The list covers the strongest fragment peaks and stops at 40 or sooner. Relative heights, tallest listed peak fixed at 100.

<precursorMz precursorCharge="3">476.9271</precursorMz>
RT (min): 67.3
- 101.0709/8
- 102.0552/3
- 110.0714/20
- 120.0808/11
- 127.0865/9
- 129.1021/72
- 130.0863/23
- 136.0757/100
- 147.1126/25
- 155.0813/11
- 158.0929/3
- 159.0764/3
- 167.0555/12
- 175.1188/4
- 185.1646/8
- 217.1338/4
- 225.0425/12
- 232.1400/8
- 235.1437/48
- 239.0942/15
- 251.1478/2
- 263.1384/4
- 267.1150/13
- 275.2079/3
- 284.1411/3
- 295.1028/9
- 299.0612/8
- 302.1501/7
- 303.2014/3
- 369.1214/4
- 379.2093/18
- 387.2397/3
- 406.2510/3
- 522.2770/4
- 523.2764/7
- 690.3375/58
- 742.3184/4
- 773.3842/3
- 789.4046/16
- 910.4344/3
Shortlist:
- KGPFIDDHLMKK	fairly confident
Modified residues: none
Share of listed intensity explained: 28%
Source protein: Small ribosomal subunit protein uS19 (rpsS, P56026)
Order not shown by the fragments: K1-D7
Identified fragments:
110.07: immonium H
120.08: immonium F
129.10: y1-H2O
130.09: y1-NH3
147.11: y1
275.21: y2
406.25: y3
773.38: b7
910.43: b8

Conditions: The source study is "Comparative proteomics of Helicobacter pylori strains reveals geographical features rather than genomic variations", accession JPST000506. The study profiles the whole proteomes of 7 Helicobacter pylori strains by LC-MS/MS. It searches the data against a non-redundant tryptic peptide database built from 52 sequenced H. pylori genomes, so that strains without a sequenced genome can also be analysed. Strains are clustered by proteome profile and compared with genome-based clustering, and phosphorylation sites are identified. Experimental condition: organism: Helicobacter pylori. Digestion enzyme: trypsin.